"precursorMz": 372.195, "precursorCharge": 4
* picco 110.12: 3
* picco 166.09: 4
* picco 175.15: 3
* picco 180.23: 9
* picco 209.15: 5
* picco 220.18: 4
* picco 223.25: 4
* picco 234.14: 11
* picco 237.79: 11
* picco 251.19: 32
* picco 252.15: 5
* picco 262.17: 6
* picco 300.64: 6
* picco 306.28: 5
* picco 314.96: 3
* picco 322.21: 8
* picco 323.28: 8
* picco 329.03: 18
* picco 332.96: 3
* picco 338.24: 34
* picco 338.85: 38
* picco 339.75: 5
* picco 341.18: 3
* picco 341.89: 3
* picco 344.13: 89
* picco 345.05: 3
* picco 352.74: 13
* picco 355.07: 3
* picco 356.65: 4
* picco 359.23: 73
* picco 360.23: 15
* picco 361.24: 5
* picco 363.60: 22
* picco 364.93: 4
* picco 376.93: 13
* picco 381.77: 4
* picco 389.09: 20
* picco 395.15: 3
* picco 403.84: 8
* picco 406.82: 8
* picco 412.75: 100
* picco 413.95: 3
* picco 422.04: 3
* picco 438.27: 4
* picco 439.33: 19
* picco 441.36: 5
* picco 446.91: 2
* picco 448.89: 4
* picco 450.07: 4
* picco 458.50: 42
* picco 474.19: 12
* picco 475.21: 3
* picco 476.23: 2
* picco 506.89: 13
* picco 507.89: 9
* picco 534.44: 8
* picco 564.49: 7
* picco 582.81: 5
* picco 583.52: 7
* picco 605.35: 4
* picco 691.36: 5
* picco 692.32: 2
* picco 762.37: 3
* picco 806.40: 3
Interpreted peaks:
y1 +R: 175.15
y2 +S: 262.17
y3 +P: 359.23
y3 2+: 180.23
y4 +D: 474.19
y4 2+: 237.79
y8 2+: 441.36
y10 2+ +GE: 534.44
y11 2+ +P: 582.81
y11 3+: 389.09
y12 3+ +A: 412.75
y13 3+ +H: 458.50
b2 +LH: 251.19
b3 +A: 322.21
b6 +PGE: 605.35
b10 2+: 506.89
b10 3+: 338.24
b11 2+ +D: 564.49
y3-H2O: 341.18
a2: 223.25
b11 3+ or y7 2+: 376.93
imm H: 110.12
y3 iso1: 360.23
y4 iso1: 475.21
Top candidate: LHAPGEKAAHDPSR (99%)
Modified residues: none
Molecular formula: C63H100N22O20
Calculated monoisotopic mass: 1484.7484 Da
Explained intensity: 55%
Bonds covered: 9 of 13
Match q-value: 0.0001
Measured neutral mass: 1484.751 Da

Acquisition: Recorded for this sample: run type: standard; material: synthetic tryptic peptide pool. For these measurements the instrument was Orbitrap Fusion ETD and fragmentation was done by CID. Low-resolution MS/MS; allow 0.5 m/z on fragment masses. Source: synthetic peptides.